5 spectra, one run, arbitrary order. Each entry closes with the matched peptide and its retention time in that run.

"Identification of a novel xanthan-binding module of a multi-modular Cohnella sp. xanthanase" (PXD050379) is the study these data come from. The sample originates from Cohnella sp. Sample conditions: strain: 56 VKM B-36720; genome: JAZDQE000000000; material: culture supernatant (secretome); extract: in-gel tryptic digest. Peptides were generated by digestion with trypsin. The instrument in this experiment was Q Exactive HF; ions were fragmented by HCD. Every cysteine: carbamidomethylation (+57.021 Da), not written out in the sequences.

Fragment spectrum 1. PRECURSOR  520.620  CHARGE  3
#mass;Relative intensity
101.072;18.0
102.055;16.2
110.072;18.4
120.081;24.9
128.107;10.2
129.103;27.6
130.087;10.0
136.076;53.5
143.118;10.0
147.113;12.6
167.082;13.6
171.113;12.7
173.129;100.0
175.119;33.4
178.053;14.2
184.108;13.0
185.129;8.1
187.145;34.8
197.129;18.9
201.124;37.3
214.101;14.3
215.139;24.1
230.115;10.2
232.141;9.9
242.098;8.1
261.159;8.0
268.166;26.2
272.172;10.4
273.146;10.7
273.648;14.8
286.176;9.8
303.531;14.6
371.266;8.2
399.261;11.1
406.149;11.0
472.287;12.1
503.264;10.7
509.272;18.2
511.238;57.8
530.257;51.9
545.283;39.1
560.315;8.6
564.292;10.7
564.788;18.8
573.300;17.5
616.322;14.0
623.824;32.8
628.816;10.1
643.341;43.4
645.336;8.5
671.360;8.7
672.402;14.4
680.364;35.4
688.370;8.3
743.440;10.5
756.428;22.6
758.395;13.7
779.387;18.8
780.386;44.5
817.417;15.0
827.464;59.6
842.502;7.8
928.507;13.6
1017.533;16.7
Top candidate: SILTQSLEQAKEGR, firm
Marked peaks: [(175.119, "y1"), (232.141, "y2"), (560.315, "y5"), (688.370, "y6"), (817.417, "y7"), (1017.533, "y9"), (509.272, "y9++"), (573.300, "y10++"), (623.824, "y11++"), (680.364, "y12++"), (201.124, "b2"), (564.292, "y10-H2O++"), (564.788, "y10-NH3++"), (173.129, "a2"), (101.072, "imm(Q)"), (102.055, "imm(E)")]
RT (min): 45.1

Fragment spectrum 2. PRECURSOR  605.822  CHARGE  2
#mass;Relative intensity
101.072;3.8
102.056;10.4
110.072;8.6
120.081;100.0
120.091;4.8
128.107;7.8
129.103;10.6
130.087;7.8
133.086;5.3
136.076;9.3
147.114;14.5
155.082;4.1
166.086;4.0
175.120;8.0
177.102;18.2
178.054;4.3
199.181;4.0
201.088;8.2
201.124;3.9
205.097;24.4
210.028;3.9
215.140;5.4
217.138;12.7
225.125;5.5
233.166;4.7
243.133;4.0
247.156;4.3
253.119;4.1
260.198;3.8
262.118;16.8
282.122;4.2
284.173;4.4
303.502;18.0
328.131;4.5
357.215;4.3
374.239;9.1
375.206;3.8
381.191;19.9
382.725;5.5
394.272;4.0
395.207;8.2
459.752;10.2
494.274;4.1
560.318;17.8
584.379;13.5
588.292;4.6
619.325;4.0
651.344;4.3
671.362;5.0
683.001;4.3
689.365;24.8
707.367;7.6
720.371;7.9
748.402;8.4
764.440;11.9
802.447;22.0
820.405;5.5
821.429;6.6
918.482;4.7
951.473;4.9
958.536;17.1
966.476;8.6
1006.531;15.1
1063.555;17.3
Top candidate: FGGFLEWNLK, firm
Marked peaks: [(147.114, "y1"), (260.198, "y2"), (374.239, "y3"), (560.318, "y4"), (689.365, "y5"), (802.447, "y6"), (1006.531, "y8"), (1063.555, "y9"), (205.097, "b2"), (262.118, "b3"), (129.103, "y1-H2O"), (130.087, "y1-NH3"), (357.215, "y3-NH3"), (177.102, "a2"), (215.140, "int LE-CO"), (225.125, "int LE-H2O"), (243.133, "int LE"), (102.056, "imm(E)"), (120.081, "imm(F)")]
RT (min): 60.0

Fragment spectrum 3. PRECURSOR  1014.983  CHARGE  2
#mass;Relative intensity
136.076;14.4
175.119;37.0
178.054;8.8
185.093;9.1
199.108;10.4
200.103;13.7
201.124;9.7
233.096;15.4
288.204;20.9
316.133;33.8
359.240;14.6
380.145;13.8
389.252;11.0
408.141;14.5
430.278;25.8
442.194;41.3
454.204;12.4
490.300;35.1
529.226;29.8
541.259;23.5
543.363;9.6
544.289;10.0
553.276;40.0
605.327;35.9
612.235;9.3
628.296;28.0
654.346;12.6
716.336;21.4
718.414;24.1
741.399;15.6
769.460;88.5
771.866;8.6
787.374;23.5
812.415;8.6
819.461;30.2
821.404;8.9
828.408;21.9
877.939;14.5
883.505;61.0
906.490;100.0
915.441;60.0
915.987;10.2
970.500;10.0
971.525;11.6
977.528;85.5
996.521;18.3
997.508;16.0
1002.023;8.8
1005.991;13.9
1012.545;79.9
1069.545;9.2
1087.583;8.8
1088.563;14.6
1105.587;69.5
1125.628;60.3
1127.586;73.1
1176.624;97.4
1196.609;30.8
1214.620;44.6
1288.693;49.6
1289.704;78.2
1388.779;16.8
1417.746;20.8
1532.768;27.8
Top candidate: MTTYDEYLENPEIAALR, firm
Marked peaks: [(175.119, "y1"), (288.204, "y2"), (359.240, "y3"), (430.278, "y4"), (543.363, "y5"), (769.460, "y7"), (883.505, "y8"), (1012.545, "y9"), (1125.628, "y10"), (1288.693, "y11"), (1417.746, "y12"), (1532.768, "y13"), (233.096, "b2"), (612.235, "b5"), (316.133, "b3-H2O"), (380.145, "int TYD"), (408.141, "int YDE"), (136.076, "imm(Y)"), (1289.704, "y11 iso1")]
RT (min): 55.7

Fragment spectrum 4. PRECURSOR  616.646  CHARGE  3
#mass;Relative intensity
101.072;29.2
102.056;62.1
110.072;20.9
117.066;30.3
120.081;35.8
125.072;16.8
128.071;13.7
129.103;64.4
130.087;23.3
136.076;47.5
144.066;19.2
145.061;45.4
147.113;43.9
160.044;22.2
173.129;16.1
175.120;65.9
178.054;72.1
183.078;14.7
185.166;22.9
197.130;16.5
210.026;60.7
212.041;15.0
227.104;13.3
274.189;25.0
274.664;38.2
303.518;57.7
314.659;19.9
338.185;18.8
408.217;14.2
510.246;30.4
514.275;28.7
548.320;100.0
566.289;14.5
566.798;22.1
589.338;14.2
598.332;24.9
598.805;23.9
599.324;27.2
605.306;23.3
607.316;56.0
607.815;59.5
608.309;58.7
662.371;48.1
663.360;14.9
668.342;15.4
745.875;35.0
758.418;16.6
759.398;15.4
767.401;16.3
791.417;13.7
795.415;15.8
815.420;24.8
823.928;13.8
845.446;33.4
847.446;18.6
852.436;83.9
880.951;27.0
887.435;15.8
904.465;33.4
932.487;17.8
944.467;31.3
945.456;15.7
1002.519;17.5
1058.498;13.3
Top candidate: SGGGVRPGFEGGQNPLYR, firm
Marked peaks: [(175.120, "y1"), (338.185, "y2"), (548.320, "y4"), (274.664, "y4++"), (662.371, "y5"), (847.446, "y7"), (904.465, "y8"), (745.875, "y13++"), (795.415, "y14++"), (823.928, "y15++"), (852.436, "y16++"), (880.951, "y17++"), (145.061, "b2"), (514.275, "b6"), (668.342, "b8"), (815.420, "b9"), (408.217, "b9++"), (944.467, "b10"), (1058.498, "b12"), (887.435, "y8-NH3"), (117.066, "a2"), (101.072, "imm(Q)"), (102.056, "imm(E)"), (120.081, "imm(F)"), (136.076, "imm(Y)")]
RT (min): 40.7

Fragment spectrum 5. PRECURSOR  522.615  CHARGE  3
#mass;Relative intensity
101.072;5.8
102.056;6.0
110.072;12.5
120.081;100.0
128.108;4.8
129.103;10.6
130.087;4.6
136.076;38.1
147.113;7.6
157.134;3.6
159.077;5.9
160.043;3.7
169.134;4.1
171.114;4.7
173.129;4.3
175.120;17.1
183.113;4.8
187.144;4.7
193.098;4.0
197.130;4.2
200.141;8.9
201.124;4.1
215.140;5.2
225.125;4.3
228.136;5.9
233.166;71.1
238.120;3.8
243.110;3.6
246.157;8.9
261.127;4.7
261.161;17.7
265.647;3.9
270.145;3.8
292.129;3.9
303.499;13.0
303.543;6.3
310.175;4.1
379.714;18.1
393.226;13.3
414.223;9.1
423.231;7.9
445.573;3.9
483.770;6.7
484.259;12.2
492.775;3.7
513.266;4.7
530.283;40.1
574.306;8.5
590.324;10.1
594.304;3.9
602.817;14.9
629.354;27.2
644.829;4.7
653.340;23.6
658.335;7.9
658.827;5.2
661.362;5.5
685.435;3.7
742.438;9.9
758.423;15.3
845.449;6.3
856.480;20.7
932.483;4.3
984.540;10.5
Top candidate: FLTGYQNLVHFAR, firm
Marked peaks: [(175.120, "y1"), (246.157, "y2"), (393.226, "y3"), (530.283, "y4"), (265.647, "y4++"), (629.354, "y5"), (742.438, "y6"), (856.480, "y7"), (984.540, "y8"), (492.775, "y8++"), (574.306, "y9++"), (602.817, "y10++"), (653.340, "y11++"), (261.161, "b2"), (484.259, "y8-NH3++"), (594.304, "y10-NH3++"), (644.829, "y11-NH3++"), (233.166, "a2"), (159.077, "int TG"), (187.144, "int LT-CO"), (197.130, "int LT-H2O"), (200.141, "int NL-CO"), (215.140, "int LT"), (228.136, "int NL"), (243.110, "int QN"), (292.129, "int YQ"), (101.072, "imm(Q)"), (110.072, "imm(H)"), (120.081, "imm(F)"), (136.076, "imm(Y)")]
Likely interfering peptide: LSSPATLNSR [z=2] - b2 201.124, y5 590.324, y6 661.362, y7 758.423, y8 845.449, y9 932.483
RT (min): 52.8